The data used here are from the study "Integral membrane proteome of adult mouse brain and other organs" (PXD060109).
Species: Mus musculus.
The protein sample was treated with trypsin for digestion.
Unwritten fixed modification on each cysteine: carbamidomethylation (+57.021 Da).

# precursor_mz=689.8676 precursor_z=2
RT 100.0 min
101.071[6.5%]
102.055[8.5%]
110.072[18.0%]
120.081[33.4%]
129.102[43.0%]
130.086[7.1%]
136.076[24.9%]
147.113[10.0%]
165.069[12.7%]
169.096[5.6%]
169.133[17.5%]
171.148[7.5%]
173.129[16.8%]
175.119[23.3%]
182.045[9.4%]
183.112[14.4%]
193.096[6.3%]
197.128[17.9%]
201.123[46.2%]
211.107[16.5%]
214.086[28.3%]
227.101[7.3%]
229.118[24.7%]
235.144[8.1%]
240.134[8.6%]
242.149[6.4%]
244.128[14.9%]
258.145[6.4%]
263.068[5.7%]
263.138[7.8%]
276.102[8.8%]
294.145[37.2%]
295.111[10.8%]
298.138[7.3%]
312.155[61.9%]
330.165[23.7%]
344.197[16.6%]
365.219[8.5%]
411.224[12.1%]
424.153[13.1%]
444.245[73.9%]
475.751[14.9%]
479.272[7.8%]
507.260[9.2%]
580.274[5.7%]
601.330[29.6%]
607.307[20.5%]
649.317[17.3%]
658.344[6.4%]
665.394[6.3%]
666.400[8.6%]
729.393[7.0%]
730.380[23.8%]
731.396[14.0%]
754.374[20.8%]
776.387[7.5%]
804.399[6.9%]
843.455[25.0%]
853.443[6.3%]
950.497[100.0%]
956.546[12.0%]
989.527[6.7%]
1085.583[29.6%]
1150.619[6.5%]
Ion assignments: 102.055 [a1]; 120.081 [Imm-F]; 129.102 [y1-H2O]; 130.086 [y1-NH3]; 136.076 [Imm-Y]; 147.113 [y1]; 169.096 [int. PA]; 169.133 [int. VP-CO]; 197.128 [int. VP]; 201.123 [a2]; 211.107 [b2-H2O]; 229.118 [b2]; 258.145 [y2-H2O]; 298.138 [int. PAE]; 312.155 [b3-H2O]; 330.165 [b3]; 344.197 [int. PVF]; 411.224 [b4-H2O]; 444.245 [y4]; 475.751 [y8^2]; 507.260 [int. PVFY]; 607.307 [y5]; 754.374 [y6]; 853.443 [y7]; 950.497 [y8]; 1150.619 [y10]
Plausible peptides:
1) EVTVPVFYPAEK: 0.99
Modified residues: none
Molecular formula: C66H99N13O19
Mass error: +1.9 ppm
Intensity explained: 56%
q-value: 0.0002
From protein: Cell surface glycoprotein MUC18 (Mcam, Q8R2Y2)
Order not fixed by the main ion series: E1-V2, P9-E11
Apparently also in the isolation window: FM(ox)ELLEPLSER (2+), giving 175.119 [y1]; 295.111 [b2]; 424.153 [b3]; 601.330 [y5]; 843.455 [y7]; 956.546 [y8]; 1085.583 [y9]